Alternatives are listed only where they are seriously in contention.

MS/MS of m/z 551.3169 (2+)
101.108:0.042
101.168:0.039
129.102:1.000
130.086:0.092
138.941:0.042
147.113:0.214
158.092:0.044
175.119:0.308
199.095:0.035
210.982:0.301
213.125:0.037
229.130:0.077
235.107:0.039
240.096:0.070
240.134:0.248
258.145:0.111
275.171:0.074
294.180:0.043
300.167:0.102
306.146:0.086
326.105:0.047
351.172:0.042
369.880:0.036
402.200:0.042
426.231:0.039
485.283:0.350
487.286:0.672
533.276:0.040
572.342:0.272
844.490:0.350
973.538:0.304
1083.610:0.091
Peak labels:
- y(1) +K, 147.113
- y(3) +GA, 275.171
- y(6) +PSL, 572.342
- y(9) +SGK, 844.490
- y(10) +E, 973.538
- b(2) +KE, 258.145
- b(4) +SG, 402.200
- y(1)-H2O, 129.102
- y(1)-NH3, 130.086
- b(2)-H2O, 240.134
- a(1), 101.108
Suggested sequence: KESGKPSLGAK [99%]
Mods: none | Formula: C47H84N14O16 | Theoretical neutral mass: 1100.6190 Da | Precursor mass error: +0.2 ppm | Backbone bonds with an ion: 6 of 10 | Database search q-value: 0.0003 | Observed mass: 1100.619 Da | Stretches of unproven order: S3-G4, P6-L8, G9-A10

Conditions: Organism: Bacillus subtilis subsp. subtilis str. 168. Recorded for this sample: strain: 168. The digesting enzyme was trypsin. MS used: Q Exactive.